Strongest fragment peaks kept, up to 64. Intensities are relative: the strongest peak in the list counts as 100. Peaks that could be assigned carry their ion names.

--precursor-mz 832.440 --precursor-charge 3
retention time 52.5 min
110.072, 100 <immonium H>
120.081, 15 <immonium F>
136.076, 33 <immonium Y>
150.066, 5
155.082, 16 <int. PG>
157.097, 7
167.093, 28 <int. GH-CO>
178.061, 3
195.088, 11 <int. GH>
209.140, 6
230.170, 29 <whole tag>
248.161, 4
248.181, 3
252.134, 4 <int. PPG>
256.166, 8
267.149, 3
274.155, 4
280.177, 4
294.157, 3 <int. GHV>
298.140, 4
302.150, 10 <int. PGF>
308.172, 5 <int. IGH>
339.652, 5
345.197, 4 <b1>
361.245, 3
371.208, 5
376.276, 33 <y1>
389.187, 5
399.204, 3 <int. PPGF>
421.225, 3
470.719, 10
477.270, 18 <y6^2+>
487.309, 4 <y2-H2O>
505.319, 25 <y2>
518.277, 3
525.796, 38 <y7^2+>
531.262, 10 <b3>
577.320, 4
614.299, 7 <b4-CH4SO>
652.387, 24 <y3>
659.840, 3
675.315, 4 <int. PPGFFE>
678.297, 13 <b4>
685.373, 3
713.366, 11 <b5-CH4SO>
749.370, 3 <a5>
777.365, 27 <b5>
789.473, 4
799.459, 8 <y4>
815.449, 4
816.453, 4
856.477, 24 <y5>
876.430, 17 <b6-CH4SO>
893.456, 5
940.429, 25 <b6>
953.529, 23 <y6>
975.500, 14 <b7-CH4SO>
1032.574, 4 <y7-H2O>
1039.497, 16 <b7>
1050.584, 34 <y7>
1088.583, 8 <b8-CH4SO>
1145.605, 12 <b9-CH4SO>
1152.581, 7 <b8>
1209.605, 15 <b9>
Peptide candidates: {"[TMT6plex]-DGEM[Oxidation]VYVIGHVPPGFFEK[TMT6plex]": "99%"}
Chemical formula: C111[13C]8H177N23[15N]2O31S
Explained intensity: 86%
From protein: Acid sphingomyelinase-like phosphodiesterase 3b (Smpdl3b, P58242)
Measured neutral mass: 2494.298 Da

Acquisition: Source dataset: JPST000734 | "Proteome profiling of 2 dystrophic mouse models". The sample analysed here came from Mus musculus. Recorded for this sample: strain: C57BL/6 background; material: tibialis anterior muscle; health: mixed: healthy and Duchenne muscular dystrophy models; time: 16 weeks of age; multiplexed genotypes: wild type, mdx, mdx52 (3 mice each); fraction: IEF fraction 60. The enzyme used for digestion was trypsin. The fragmentation method was HCD, and the measurements were made on Q Exactive.